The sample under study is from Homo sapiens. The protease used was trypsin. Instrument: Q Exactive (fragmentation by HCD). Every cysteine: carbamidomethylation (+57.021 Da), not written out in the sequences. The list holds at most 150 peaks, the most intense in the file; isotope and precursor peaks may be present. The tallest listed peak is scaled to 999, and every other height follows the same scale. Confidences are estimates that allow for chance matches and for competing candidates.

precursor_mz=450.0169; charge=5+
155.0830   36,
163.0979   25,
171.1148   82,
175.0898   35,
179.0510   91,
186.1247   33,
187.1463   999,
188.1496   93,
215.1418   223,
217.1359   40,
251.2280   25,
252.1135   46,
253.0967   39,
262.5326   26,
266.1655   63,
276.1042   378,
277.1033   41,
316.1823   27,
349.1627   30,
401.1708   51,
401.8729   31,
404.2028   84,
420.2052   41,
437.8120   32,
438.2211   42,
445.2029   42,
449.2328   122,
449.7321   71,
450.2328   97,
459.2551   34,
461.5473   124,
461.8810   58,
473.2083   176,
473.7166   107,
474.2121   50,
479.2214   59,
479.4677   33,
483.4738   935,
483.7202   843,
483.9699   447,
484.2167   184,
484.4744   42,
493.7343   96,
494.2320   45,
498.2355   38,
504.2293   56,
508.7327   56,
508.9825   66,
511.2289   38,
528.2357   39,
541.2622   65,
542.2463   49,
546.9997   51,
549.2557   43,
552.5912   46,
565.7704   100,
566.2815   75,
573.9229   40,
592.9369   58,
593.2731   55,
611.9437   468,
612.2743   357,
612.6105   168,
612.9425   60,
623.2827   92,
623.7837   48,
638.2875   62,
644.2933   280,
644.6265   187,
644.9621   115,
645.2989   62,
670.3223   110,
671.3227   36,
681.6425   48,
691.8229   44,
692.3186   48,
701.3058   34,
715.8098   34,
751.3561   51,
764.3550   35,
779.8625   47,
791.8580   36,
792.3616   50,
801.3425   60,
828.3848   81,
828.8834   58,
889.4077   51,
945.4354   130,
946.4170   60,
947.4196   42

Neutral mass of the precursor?
2245.048 Da, the result of (m/z minus 1.00728) times 5.

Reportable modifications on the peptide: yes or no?
The answer is no.

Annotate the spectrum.
int PG at 155.0830 | y1 at 179.0510 | int GK at 186.1247 | a2 at 187.1463 | a2 M+1 at 188.1496 | b2 at 215.1418 | int GGH at 252.1135 | int HD at 253.0967 | int HK at 266.1655 | y2 at 276.1042 | y3 at 404.2028 | int PGGHA at 420.2052 | y11+++ at 461.5473 | y11+++ M+1 at 461.8810 | y7++ at 473.2083 | y13+++ at 528.2357 | y4 at 541.2622 | y9++ at 565.7704 | y14+++ at 573.9229 | y15+++ at 592.9369 | y15+++ M+1 at 593.2731 | y16+++ at 611.9437 | y16+++ M+1 at 612.2743 | y16+++ M+2 at 612.6105 | y16+++ M+3 at 612.9425 | y10++ at 623.2827 | y10++ M+1 at 623.7837 | y17+++ at 644.2933 | y17+++ M+1 at 644.6265 | y17+++ M+2 at 644.9621 | y17+++ M+3 at 645.2989 | int PFCHK at 670.3223 | int PFCHK M+1 at 671.3227 | y11++ at 691.8229 | y11++ M+1 at 692.3186 | y5 at 701.3058 | y13++ at 791.8580 | y13++ M+1 at 792.3616

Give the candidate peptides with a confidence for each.
TLTPGGHAEHDGKPFCHKPC
Confidence: confident

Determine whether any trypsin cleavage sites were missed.
No.

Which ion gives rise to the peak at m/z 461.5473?
m/z 461.5473 is y11+++: the last 11 residues (HDGKPFCHKPC), charge 3+.

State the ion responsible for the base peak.
Peak at m/z 187.1463, assigned a2: the first 2 residues (TL), charge 1+, minus CO.